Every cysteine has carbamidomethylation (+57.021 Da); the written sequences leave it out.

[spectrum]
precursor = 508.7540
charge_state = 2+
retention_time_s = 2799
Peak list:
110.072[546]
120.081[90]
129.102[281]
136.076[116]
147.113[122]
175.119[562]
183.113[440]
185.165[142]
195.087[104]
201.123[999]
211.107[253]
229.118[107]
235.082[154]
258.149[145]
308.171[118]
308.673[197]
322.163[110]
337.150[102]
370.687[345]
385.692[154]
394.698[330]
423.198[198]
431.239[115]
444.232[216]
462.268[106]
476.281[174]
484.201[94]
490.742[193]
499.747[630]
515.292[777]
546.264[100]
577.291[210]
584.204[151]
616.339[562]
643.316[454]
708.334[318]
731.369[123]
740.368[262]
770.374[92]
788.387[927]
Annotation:
y1	175.119
a2	201.123
b2-H2O	211.107
b2	229.118
y4^2	258.149
y5^2	308.673
y7-H2O^2	385.692
y7^2	394.698
y8^2	444.232
b5-H2O	484.201
parent-H2O^2	499.747
y4	515.292
y5	616.339
y6	731.369
y7-H2O	770.374
y7	788.387
Putative peptide: EVGDTPKDR
Confidence: confident
Alternative assignments: -
Mods: none | Elemental formula: C41H69N13O17 | Bond coverage: 6 of 8 | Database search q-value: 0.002 | Residues the ladder does not order: P6-D8

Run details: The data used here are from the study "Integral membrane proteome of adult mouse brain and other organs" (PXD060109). Derived from Mus musculus. The sample: genotype: wild type; material: spleen; extract: integral membrane fraction (carbonate-extracted); time: adult. The digest was prepared with trypsin.